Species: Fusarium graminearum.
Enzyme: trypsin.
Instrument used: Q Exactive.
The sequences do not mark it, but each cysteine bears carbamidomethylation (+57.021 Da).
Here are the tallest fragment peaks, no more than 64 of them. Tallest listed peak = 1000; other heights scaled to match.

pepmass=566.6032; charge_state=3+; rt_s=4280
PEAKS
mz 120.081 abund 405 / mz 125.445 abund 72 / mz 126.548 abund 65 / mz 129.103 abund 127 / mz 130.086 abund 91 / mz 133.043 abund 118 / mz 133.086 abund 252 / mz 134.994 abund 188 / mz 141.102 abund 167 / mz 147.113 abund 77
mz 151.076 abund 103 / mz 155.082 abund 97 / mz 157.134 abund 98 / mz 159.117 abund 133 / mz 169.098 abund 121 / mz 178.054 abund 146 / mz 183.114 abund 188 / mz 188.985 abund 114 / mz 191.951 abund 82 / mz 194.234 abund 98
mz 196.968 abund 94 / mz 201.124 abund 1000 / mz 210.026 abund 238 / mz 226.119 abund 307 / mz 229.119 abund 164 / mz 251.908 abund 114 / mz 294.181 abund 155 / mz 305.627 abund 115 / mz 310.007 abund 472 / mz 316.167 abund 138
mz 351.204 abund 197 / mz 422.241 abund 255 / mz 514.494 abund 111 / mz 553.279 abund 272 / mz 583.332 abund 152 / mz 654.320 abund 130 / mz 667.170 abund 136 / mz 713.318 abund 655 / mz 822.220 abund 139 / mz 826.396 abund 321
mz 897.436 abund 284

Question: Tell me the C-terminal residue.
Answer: K = lysine.

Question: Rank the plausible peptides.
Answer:
1) DLGPAFAEALCMAGFK	99%

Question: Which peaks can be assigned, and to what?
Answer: 120.081 immonium F, 129.103 y(1)-H2O, 130.086 y(1)-NH3, 133.043 immonium C(cam), 141.102 int. PA-CO, 147.113 y(1), 155.082 int. GP, 169.098 int. PA, 201.124 a(2), 226.119 int. GPA, 229.119 b(2), 294.181 y(2), 316.167 int. PAF, 351.204 y(3), 422.241 y(4), 553.279 y(5), 654.320 b(7)-H2O, 713.318 y(6), 826.396 y(7), 897.436 y(8)

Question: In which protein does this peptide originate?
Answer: Anthranilate phosphoribosyltransferase (MDCFG202_LOCUS496167, A0A9N8RNA5, Gibberella zeae), residues 293 to 308; it is shared, with other genes numbering 1.

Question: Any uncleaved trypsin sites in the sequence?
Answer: No missed cleavages.

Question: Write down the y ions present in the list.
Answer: y1, y2, y3, y4, y5, y6, y7 and y8.

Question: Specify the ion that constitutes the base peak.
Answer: The peak at m/z 201.124 belongs to a(2), i.e. the first 2 residues (DL), charge 1+, minus CO.